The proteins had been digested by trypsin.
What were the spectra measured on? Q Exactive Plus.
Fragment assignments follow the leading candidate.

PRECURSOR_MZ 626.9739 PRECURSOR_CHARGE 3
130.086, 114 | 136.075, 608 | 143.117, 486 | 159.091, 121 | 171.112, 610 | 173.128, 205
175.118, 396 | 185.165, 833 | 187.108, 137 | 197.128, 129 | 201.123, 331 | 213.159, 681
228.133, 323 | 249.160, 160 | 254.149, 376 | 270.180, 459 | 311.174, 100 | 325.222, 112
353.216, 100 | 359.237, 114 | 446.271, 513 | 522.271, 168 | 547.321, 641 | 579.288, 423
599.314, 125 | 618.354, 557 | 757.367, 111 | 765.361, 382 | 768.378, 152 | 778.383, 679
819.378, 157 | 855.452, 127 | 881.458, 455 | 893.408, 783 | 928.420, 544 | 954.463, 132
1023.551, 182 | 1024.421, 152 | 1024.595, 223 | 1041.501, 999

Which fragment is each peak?
175.118 y1 +R, 359.237 y3 +AL, 446.271 y4 +S, 547.321 y5 +T, 618.354 y6 +A, 778.383 y7 +C[+57.0215], 893.408 y8 +D, 171.112 b2 +VA, 270.180 b3 +V, 855.452 b10, 143.117 a2

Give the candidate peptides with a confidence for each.
1. VAVLGAGDTAMDC[+57.0215]ATSALR, 99%